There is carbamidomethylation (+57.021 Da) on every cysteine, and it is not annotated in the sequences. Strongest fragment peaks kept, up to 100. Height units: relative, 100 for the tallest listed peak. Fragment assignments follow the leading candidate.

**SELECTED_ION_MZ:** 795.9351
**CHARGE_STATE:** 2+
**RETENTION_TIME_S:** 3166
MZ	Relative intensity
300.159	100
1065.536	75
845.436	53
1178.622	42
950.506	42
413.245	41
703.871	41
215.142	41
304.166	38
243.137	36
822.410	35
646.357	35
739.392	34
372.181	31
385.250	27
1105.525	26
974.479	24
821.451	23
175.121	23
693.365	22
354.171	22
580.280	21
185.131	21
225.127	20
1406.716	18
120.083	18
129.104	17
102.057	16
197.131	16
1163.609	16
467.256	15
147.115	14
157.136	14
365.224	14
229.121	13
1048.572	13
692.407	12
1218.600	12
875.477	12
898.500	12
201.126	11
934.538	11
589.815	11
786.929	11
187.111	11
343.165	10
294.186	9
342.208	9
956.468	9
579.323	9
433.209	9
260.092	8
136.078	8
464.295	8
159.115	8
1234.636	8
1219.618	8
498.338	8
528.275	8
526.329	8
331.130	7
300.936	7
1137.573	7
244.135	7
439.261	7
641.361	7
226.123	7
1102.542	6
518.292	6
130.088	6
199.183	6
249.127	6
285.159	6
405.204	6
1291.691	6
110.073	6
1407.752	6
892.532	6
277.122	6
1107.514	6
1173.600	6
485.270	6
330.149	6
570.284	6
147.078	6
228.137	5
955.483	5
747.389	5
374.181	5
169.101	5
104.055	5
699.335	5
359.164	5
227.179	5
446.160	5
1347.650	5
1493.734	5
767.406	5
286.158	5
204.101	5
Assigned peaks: 175.121 = y1 +R; 304.166 = y2 +E; 433.209 = y3 +E; 580.280 = y4 +F; 693.365 = y5 +I; 822.410 = y6 +E; 950.506 = y7 +K; 1065.536 = y8 +D; 1178.622 = y9 +L; 589.815 = y9++; 646.357 = y10++ +L; 703.871 = y11++ +D; 739.392 = y12++ +A; 185.131 = b2 +IA; 300.159 = b3 +D; 413.245 = b4 +L; 526.329 = b5 +L; 641.361 = b6 +D; 898.500 = b8 +KE; 286.158 = y2-H2O; 157.136 = a2; 385.250 = a4; 498.338 = a5; 786.929 = prec-H2O++; 199.183 = int. LL-CO; 201.126 = int. DL-CO; 215.142 = int. EI-CO; 225.127 = int. EI-H2O; 227.179 = int. LL; 229.121 = int. DL; 243.137 = int. EI; 249.127 = int. FE-CO; 277.122 = int. FE; 342.208 = int. DLL; 102.057 = imm E; 120.083 = imm F
Peptide call: IADLLDKEIFEER
How sure: 99%
Formula: C71H115N17O24
Monoisotopic mass: 1589.8301 Da
Mass error: +16.1 ppm
Source protein: Adenylosuccinate synthetase (purA, A0AAW9K7M9)
Protein positions: 147-159
Neutral mass: 1589.856 Da
Order not shown by the fragments: none
Probably mixed in: VSGDADNLELDVAFK (2+), giving 147.115 = y1; 187.111 = b2; 244.135 = b3; 294.186 = y2; 359.164 = b4; 365.224 = y3; 464.295 = y4; 579.323 = y5; 692.407 = y6; 821.451 = y7; 934.538 = y8; 1163.609 = y10; 1493.734 = y14

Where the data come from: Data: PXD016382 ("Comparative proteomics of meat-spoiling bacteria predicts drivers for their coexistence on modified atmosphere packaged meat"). Sample details: material: bacterial cells; medium: meat simulation medium; time: exponential growth phase. Proteolysis: trypsin. Note that the data were acquired on Q Exactive HF-X with HCD fragmentation.